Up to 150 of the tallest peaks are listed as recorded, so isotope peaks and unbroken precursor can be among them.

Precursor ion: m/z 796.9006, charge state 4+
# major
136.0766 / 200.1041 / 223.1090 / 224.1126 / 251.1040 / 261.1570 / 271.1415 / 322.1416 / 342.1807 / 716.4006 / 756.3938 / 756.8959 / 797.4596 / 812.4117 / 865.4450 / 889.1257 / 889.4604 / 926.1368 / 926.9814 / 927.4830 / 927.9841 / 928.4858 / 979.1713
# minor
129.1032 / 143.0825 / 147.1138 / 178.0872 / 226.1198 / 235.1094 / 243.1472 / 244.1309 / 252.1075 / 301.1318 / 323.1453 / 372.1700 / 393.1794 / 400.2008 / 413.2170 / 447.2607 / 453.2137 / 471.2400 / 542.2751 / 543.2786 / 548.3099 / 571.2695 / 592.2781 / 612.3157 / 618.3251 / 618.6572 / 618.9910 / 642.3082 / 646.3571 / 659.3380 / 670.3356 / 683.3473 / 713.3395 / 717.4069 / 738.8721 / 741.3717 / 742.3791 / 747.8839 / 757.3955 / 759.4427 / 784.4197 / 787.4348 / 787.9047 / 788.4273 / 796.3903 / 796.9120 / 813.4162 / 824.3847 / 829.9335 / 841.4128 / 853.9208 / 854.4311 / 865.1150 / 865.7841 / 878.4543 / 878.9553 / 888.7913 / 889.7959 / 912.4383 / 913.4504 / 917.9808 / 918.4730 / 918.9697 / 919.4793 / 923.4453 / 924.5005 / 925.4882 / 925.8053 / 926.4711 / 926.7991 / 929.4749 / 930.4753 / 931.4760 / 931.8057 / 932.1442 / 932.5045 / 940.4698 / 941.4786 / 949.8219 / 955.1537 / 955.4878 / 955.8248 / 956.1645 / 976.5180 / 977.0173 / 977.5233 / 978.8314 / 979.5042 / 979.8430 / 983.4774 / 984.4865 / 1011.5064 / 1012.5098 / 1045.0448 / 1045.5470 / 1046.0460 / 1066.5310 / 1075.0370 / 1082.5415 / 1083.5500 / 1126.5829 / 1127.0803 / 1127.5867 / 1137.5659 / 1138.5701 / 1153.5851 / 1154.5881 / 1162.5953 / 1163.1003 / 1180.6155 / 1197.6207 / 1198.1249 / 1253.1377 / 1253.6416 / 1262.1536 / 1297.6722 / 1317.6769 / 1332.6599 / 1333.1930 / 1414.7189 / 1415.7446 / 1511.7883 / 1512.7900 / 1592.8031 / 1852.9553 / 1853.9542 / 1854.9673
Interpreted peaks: 129.10 [y_1-H2O], 136.08 [immonium Y], 143.08 [AA internal], 147.11 [y_1], 200.10 [AQ internal], 223.11 [a_2], 224.11 [a_2 M+1], 235.11 [YA internal], 243.15 [y_2-H2O], 244.13 [y_2-NH3], 251.10 [b_2], 252.11 [b_2 M+1], 261.16 [y_2], 271.14 [AAQ internal], 301.13 [YH internal], 322.14 [b_3], 323.15 [b_3 M+1], 342.18 [PPF internal], 372.17 [AYH internal], 393.18 [b_4], 400.20 [YHV internal], 447.26 [y_4], 471.24 [AYHV internal], 548.31 [y_5], 592.28 [b_6], 618.33 [y_17+++], 618.66 [y_17+++ M+1], 618.99 [y_17+++ M+2], 659.34 [y_12++], 716.40 [y_7], 717.41 [y_7 M+1], 747.88 [y_14-NH3++], 756.39 [y_14++], 756.90 [y_14++ M+1], 757.40 [y_14++ M+2], 787.43 [y_8], 829.93 [y_15++], 865.12 [y_24+++], 865.45 [y_24+++ M+1], 865.78 [y_24+++ M+2], 878.45 [y_16++], 878.96 [y_16++ M+1], 888.79 [y_25+++], 889.13 [y_25+++ M+1], 889.46 [y_25+++ M+2], 889.80 [y_25+++ M+3], 917.98 [y_17-H2O++], 918.47 [y_17-NH3++], 918.97 [y_17-NH3++ M+1], 919.48 [y_17-NH3++ M+2], 924.50 [y_9], 926.98 [y_17++], 927.48 [y_17++ M+1], 927.98 [y_17++ M+2], 928.49 [y_17++ M+3], 931.48 [y_26+++], 931.81 [y_26+++ M+1], 932.14 [y_26+++ M+2], 955.15 [y_27+++], 955.49 [y_27+++ M+1], 955.82 [y_27+++ M+2], 956.16 [y_27+++ M+3], 976.52 [y_18++], 977.02 [y_18++ M+1], 977.52 [y_18++ M+2], 978.83 [y_28+++], 979.17 [y_28+++ M+1], 979.50 [y_28+++ M+2], 979.84 [y_28+++ M+3], 1045.04 [y_19++], 1045.55 [y_19++ M+1], 1046.05 [y_19++ M+2], 1126.58 [y_20++], 1127.08 [y_20++ M+1], 1127.59 [y_20++ M+2], 1153.59 [y_21-NH3++], 1162.60 [y_11-H2O], 1180.62 [y_11], 1197.62 [y_22++], 1198.12 [y_22++ M+1], 1253.14 [y_23-NH3++], 1253.64 [y_23-NH3++ M+1], 1317.68 [y_12], 1414.72 [y_13], 1511.79 [y_14], 1512.79 [y_14 M+1], 1592.80 [precursor++], 1852.96 [y_17], 1853.95 [y_17 M+1], 1854.97 [y_17 M+2]
First choice: SYAAQAAQAAYHVPPFPPHQQHAPATSVNK
Probability correct: 99%
Modifications: none
Chemical formula: C144H210N42O41
Precursor mass error: +3.0 ppm
Share of listed intensity explained: 74%
Cleavages seen: 23 of 29
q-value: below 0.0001
Protein's organism: Trichoplusia ni
Order taken from the database: S1-Y2, A7-Q8, P24-A25, S27-V28

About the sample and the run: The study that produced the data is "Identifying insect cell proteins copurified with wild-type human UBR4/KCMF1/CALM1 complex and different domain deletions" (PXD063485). The sample was obtained from Trichoplusia ni. Cleavage enzyme: trypsin. Instrument = Orbitrap Exploris 480; fragmentation = HCD.